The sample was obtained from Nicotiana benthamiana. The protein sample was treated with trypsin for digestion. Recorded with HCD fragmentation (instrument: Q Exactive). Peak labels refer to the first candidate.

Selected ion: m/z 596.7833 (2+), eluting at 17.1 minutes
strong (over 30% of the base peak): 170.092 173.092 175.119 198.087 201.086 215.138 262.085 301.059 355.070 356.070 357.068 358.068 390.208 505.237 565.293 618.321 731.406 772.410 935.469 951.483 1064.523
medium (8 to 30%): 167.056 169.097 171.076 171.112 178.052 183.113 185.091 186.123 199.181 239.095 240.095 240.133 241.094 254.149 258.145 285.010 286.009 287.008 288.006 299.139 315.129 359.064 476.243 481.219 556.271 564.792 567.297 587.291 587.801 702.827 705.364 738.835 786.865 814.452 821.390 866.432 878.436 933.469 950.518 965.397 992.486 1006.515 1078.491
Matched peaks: 175.119 -> y1 +R, 390.208 -> y3 +TN, 505.237 -> y4 +D, 618.321 -> y5 +L, 731.406 -> y6 +L, 878.436 -> y7 +M[Oxidation], 992.486 -> y8 +N, 201.086 -> b2 +AE, 315.129 -> b3 +N, 173.092 -> a2
Match: AENM[Oxidation]LLDTNR
Probability: 99%
Lower-ranked matches: nothing close
Modifications: oxidation on M4
Formula: C47H81N15O19S
Monoisotopic mass: 1191.5554 Da
Precursor error: -2.8 ppm
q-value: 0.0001
Observed mass: 1191.552 Da
Order not fixed by the main ion series: A1-E2, T8-N9